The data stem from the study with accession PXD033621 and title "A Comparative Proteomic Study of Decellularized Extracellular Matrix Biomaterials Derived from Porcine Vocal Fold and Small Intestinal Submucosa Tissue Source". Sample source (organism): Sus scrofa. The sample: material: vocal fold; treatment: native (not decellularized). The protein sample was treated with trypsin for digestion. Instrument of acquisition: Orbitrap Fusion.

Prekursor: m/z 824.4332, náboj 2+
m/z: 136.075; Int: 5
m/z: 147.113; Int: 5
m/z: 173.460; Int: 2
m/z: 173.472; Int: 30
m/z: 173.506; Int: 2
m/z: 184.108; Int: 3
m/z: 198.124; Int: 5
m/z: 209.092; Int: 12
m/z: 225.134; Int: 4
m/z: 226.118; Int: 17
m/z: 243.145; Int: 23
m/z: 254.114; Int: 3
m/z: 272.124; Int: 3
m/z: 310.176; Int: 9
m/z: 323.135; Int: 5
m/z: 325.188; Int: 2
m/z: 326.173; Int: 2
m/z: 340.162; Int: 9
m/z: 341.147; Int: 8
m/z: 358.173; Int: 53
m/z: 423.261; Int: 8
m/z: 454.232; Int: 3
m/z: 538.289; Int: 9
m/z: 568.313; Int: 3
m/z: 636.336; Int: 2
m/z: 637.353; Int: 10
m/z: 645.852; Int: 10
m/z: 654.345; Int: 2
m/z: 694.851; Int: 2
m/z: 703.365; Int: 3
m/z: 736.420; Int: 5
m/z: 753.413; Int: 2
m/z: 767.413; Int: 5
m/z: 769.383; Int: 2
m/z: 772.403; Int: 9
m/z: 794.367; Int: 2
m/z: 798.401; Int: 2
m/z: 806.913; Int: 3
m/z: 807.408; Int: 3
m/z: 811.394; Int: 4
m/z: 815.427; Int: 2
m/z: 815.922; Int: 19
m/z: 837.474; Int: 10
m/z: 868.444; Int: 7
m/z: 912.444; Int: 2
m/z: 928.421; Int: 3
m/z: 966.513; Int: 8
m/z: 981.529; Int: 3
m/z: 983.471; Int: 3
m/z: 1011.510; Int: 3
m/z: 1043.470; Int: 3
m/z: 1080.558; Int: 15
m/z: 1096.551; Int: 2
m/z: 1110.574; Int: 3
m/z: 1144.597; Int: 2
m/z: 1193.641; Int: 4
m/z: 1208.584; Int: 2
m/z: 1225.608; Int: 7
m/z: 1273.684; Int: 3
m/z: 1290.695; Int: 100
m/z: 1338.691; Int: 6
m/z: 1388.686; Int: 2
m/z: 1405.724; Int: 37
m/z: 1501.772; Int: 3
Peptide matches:
1) NKDPLNETVVDLYK (prob. 0.99)
PTMs: none
Chemical formula: C73H118N18O25
Calculated mass: 1646.8516 Da
Intensity explained: 78%
Cleavages seen: 13 of 13
Neutral mass: 1646.852 Da
Order taken from the database: none
Fragment matches:
mz,ion
136.075,imm(Y)
147.113,y1
225.134,b2-H2O
226.118,b2-NH3
243.145,b2
310.176,y2
325.188,int. PLN
326.173,int. DPL
340.162,b3-H2O
341.147,b3-NH3
358.173,b3
423.261,y3
454.232,int. PLNE
538.289,y4
568.313,b5
637.353,y5
645.852,y11^2
654.345,int. PLNETV
694.851,y12-NH3^2
703.365,y12^2
736.420,y6
767.413,y13^2
794.367,b7-NH3
811.394,b7
815.427,precursor-H2O^2
815.922,precursor-NH3^2
837.474,y7
912.444,b8
966.513,y8
1011.510,b9
1080.558,y9
1110.574,b10
1193.641,y10
1208.584,b11-NH3
1225.608,b11
1290.695,y11
1338.691,b12
1388.686,y12-NH3
1405.724,y12